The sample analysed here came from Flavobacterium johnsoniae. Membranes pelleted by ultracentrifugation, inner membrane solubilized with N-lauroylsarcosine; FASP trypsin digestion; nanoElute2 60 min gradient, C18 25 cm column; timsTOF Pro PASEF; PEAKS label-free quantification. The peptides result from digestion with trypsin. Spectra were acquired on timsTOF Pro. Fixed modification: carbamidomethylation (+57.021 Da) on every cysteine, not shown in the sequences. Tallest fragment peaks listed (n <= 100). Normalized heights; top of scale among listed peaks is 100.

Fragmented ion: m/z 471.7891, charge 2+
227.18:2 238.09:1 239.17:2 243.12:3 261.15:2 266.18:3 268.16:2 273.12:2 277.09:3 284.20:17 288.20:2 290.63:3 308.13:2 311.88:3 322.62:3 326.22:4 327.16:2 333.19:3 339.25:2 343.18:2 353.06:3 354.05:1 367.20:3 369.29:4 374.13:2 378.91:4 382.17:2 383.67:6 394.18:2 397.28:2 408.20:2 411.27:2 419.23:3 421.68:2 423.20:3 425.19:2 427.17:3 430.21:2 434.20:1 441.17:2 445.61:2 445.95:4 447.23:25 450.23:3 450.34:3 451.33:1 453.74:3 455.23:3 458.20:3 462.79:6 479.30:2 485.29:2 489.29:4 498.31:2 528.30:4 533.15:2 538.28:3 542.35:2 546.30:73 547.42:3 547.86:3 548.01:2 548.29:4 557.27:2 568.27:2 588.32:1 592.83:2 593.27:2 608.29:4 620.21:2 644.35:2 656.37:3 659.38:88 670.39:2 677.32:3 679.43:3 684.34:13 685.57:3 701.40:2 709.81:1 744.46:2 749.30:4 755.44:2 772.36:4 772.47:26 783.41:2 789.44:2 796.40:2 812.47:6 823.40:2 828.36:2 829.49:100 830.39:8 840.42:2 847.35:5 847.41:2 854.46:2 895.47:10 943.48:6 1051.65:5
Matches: {"IGLLVNSAR": "99%"}
PTMs: none
Molecular formula: C41H75N13O12
Calculated mass: 941.5658 Da
Mass error: -2.3 ppm
Bonds covered: 6 of 8
Precursor neutral mass: 941.564 Da
Stretches of unproven order: S7-R9
Fragment matches: 333.19 y3; 447.23 y4; 546.30 y5; 659.38 y6; 772.47 y7; 829.49 y8; 284.20 b3; 397.28 b4; 430.21 y4-17; 755.44 y7-17; 812.47 y8-17; 266.18 b3-18; 369.29 a4; 273.12 int NSA